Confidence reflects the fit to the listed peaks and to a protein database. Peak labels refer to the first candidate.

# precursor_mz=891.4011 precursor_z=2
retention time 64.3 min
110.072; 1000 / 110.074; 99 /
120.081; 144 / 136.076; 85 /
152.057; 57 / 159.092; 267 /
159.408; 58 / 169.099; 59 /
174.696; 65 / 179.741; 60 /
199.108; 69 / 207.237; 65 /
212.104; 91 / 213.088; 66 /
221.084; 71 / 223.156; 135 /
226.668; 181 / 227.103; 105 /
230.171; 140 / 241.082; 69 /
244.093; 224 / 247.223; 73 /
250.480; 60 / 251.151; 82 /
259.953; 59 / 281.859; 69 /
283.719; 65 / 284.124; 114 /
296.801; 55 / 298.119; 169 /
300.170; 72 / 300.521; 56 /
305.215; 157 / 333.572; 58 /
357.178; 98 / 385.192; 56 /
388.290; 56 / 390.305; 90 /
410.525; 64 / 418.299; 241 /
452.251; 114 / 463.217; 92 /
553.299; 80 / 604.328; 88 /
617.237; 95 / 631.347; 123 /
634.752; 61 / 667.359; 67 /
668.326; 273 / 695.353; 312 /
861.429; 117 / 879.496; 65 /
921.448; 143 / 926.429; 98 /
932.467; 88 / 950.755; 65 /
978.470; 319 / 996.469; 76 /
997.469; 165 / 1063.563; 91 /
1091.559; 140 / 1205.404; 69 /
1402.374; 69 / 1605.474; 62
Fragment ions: imm H at 110.072; internal PEG at 284.124; whole tag at 305.215; a1 at 390.305; b1 at 418.299; a3 at 667.359; b3 at 695.353; b5 at 921.448; b6 at 978.470; a7 at 1063.563; b7 at 1091.559
Top hit: (tmtpro)-LC(mmts)QPEGIHIC(mmts)DGT
How sure: 40%
Next best: none found

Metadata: Sample: Homo sapiens. The peptides result from digestion with trypsin. Fragmentation was carried out by HCD, with Orbitrap Exploris 480 as the instrument.